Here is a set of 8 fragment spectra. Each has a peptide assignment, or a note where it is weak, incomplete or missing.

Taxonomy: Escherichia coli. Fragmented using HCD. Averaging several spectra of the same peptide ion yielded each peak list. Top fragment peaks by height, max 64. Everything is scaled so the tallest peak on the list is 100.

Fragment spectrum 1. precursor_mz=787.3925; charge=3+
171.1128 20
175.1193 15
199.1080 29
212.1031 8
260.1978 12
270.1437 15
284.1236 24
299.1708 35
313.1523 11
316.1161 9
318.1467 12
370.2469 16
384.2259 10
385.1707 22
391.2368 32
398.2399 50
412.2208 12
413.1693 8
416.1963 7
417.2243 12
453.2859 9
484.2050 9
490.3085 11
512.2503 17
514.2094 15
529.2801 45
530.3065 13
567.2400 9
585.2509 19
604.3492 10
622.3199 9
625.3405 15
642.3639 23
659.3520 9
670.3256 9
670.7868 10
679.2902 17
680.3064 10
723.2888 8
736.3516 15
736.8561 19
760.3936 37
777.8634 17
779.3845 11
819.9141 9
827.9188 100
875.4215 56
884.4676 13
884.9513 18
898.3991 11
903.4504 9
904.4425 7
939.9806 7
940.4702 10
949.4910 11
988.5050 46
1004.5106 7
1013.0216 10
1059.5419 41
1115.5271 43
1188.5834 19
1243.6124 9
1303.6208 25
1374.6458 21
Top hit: STFQQ[Deamidated]LPGTGVKPDQFHSQTR
Posterior probability: 50%
Next best: STFQ[Deamidated]QLPGTGVKPDQFHSQTR, 40%
Peak identities for the leading candidate: 175.1193 -> y1 +R, 903.4504 -> y7, 1115.5271 -> y9 +PD, 1243.6124 -> y10 +K, 622.3199 -> y10²⁺, 779.3845 -> y14²⁺, 827.9188 -> y15²⁺ +P, 884.4676 -> y16²⁺ +L, 1013.0216 -> y18²⁺ +QQ[Deamidated], 939.9806 -> y17-H2O²⁺, 940.4702 -> y17-NH3²⁺, 1004.5106 -> y18-NH3²⁺, 318.1467 -> b3-H2O, 313.1523 -> int(PGTG), 412.2208 -> int(PGTGV), 904.4425 -> y7 M+1

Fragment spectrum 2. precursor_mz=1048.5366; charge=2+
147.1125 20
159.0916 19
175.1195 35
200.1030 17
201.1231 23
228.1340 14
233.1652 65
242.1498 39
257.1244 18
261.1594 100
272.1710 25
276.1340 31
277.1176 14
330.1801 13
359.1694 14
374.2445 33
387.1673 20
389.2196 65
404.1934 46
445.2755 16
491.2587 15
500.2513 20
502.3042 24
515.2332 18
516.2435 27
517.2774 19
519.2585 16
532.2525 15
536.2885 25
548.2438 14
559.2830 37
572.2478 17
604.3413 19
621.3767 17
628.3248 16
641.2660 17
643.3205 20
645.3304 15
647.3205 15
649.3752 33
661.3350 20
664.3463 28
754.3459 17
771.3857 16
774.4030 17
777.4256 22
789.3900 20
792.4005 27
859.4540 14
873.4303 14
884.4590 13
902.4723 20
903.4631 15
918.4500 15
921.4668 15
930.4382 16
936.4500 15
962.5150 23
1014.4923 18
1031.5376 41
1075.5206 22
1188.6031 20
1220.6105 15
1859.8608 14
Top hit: SLGEFGATITFVSNIPGETR
Posterior probability: 90%
Peak identities: 175.1195 -> y1 +R, 559.2830 -> y5, 873.4303 -> y8 +SNI, 1220.6105 -> y11 +TFV, 201.1231 -> b2 +SL, 516.2435 -> b5-H2O

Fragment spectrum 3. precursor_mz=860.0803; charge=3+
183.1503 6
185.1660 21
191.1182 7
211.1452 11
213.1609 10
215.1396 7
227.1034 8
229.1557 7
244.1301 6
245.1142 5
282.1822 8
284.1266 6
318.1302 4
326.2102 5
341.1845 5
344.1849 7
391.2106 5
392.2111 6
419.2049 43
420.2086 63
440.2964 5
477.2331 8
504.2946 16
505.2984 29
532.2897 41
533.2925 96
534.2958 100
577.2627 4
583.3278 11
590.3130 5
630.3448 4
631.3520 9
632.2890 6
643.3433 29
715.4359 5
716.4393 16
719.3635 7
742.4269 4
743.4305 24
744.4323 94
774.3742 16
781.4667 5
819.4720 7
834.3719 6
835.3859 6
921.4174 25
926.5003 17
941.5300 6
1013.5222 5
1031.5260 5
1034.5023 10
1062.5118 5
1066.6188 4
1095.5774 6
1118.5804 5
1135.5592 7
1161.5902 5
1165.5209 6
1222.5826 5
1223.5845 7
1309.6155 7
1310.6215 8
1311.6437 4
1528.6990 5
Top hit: TTDVTGTIELPEGVEM[Dioxidation]VMPGDNIK
Posterior probability: 55%
Peak identities: 643.3433 -> y6, 774.3742 -> y7 +M, 1165.5209 -> y10 +EM[Dioxidation]V, 318.1302 -> b3 +TTD, 1031.5260 -> b10, 1013.5222 -> b10-H2O

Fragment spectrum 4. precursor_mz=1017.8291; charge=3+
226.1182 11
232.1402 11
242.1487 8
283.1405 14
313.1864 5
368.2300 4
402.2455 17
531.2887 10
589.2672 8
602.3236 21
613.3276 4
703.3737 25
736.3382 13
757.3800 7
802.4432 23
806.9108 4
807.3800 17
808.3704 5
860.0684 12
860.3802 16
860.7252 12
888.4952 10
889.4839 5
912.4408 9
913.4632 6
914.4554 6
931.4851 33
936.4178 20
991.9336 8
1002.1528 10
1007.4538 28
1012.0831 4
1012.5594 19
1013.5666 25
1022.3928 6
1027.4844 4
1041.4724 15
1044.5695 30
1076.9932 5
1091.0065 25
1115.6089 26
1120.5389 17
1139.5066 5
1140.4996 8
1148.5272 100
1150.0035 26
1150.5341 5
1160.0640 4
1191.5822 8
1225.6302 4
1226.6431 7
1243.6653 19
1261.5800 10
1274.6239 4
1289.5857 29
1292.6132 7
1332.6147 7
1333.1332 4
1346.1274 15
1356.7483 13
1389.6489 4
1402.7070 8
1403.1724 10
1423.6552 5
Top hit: TKEPGAQAEPLYLDVM[Oxidation]TALAEAFNNGER
Posterior probability: 90%
Peak identities: 589.2672 -> y5, 736.3382 -> y6 +F, 807.3800 -> y7 +A, 936.4178 -> y8 +E, 1007.4538 -> y9 +A, 1120.5389 -> y10 +L, 1191.5822 -> y11 +A, 1292.6132 -> y12 +T, 912.4408 -> b9, 757.3800 -> b14²⁺, 806.9108 -> b15²⁺ +V, 1274.6239 -> y12-H2O, 1261.5800 -> y23-NH3²⁺, 1403.1724 -> y26-NH3²⁺, 226.1182 -> int(PGA), 602.3236 -> int(PLYLD), 808.3704 -> y7 M+1

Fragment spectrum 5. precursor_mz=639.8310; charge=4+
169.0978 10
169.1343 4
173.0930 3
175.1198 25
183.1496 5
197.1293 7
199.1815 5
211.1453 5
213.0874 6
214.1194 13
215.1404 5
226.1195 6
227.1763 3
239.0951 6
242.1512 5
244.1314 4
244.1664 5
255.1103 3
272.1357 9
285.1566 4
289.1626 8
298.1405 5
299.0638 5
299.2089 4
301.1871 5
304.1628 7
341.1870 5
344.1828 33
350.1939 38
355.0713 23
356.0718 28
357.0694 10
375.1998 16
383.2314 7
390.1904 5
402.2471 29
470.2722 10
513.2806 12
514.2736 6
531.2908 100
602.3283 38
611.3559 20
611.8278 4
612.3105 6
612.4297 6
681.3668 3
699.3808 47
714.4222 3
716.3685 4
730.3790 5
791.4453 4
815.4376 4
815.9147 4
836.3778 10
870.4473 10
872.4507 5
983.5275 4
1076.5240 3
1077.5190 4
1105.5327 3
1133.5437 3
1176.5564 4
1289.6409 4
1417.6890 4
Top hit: AAAIC[Carbamidomethyl]AERGIATC[Carbamidomethyl]V[Oxidation]LLGNPAEINR
Posterior probability: 90%
Peak identities: 175.1198 -> y1 +R, 289.1626 -> y2 +N, 402.2471 -> y3 +I, 531.2908 -> y4 +E, 602.3283 -> y5 +A, 699.3808 -> y6 +P, 350.1939 -> y6²⁺, 870.4473 -> y8 +GN, 983.5275 -> y9 +L, 214.1194 -> b3 +AAA, 872.4507 -> b17²⁺, 272.1357 -> y2-NH3, 513.2806 -> y4-H2O, 681.3668 -> y6-H2O, 341.1870 -> y6-H2O²⁺, 169.0978 -> int(PA), 173.0930 -> int(AT), 199.1815 -> int(LL-CO), 227.1763 -> int(LL), 242.1512 -> int(GIA), 285.1566 -> int(LGN), 298.1405 -> int(PAE)

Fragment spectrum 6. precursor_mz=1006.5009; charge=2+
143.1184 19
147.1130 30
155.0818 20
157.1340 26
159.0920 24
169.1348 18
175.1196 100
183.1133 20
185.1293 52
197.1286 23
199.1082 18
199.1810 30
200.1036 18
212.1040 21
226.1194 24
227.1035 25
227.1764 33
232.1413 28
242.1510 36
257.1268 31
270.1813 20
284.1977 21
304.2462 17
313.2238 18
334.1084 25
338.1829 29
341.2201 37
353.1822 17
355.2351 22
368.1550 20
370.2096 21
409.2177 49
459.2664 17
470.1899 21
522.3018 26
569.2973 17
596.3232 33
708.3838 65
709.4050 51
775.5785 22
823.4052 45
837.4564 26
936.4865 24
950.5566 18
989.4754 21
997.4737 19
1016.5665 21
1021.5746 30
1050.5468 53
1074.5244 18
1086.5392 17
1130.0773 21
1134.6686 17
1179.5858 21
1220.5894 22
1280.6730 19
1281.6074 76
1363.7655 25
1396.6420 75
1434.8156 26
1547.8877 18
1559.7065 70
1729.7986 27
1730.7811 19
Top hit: LAVGLY[Acetyl]DGMNLDWLAYR
Posterior probability: 99%
Peak identities: 175.1196 -> y1 +R, 338.1829 -> y2 +Y, 409.2177 -> y3 +A, 522.3018 -> y4 +L, 708.3838 -> y5 +W, 823.4052 -> y6 +D, 936.4865 -> y7 +L, 1050.5468 -> y8 +N, 185.1293 -> b2 +LA, 284.1977 -> b3 +V, 341.2201 -> b4 +G, 1220.5894 -> y10-H2O, 157.1340 -> a2, 313.2238 -> a4, 270.1813 -> int(VGL), 159.0920 -> imm W

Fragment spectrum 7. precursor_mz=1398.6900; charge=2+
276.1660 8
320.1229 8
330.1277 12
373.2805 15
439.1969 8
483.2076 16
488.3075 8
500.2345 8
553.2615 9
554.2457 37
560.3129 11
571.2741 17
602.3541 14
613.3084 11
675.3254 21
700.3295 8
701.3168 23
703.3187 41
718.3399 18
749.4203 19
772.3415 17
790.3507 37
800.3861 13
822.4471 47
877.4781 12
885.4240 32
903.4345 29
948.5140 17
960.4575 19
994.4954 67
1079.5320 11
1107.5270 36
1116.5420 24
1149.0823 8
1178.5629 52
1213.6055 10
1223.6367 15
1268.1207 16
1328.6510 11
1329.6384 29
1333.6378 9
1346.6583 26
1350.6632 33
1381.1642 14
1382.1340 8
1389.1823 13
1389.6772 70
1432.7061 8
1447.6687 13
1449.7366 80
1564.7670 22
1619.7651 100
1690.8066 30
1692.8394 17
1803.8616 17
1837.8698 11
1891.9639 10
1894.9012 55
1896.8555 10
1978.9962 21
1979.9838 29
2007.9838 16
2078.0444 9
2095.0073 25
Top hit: QLEEAFVSAQ[Deamidated]KDPEFQAQFNDLLK
Posterior probability: 99%
Peak identities: 373.2805 -> y3 +LLK, 488.3075 -> y4 +D, 602.3541 -> y5 +N, 749.4203 -> y6 +F, 877.4781 -> y7 +Q, 948.5140 -> y8 +A, 1223.6367 -> y10 +FQ, 1449.7366 -> y12 +PE, 1564.7670 -> y13 +D, 1979.9838 -> y17, 1149.0823 -> y20²⁺ +AFV, 1213.6055 -> y21²⁺ +E, 500.2345 -> b4, 571.2741 -> b5 +A, 718.3399 -> b6 +F, 960.4575 -> b17²⁺, 1432.7061 -> y12-NH3, 483.2076 -> b4-NH3, 553.2615 -> b5-H2O, 554.2457 -> b5-NH3, 700.3295 -> b6-H2O, 701.3168 -> b6-NH3, 800.3861 -> b7-NH3, 1329.6384 -> b12-H2O, 1389.6772 -> precursor-H2O²⁺, 330.1277 -> int(EEA)

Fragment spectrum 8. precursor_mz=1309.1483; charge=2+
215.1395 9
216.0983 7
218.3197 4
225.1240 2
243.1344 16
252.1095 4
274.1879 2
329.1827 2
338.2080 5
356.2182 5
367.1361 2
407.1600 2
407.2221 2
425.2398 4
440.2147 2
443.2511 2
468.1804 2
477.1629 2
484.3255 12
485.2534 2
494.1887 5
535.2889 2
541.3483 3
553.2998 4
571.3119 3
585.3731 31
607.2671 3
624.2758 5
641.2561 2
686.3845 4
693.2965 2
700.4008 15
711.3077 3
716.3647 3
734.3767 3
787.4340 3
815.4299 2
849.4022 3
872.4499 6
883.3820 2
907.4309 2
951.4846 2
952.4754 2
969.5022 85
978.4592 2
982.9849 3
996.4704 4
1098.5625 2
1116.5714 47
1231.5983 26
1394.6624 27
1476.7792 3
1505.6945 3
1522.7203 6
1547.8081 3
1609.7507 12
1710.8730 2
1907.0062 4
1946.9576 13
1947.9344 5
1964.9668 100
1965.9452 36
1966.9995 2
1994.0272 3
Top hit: NHDTGVSPVF[Oxidation]AGGVEYAITPEIATR
Posterior probability: 90%
Peak identities: 686.3845 -> y6, 787.4340 -> y7 +T, 1476.7792 -> y14, 1547.8081 -> y15 +A, 1710.8730 -> y16 +F[Oxidation], 1907.0062 -> y18 +PV, 1994.0272 -> y19 +S, 252.1095 -> b2 +NH, 367.1361 -> b3 +D, 468.1804 -> b4 +T, 624.2758 -> b6 +GV, 711.3077 -> b7 +S, 907.4309 -> b9 +PV, 693.2965 -> b7-H2O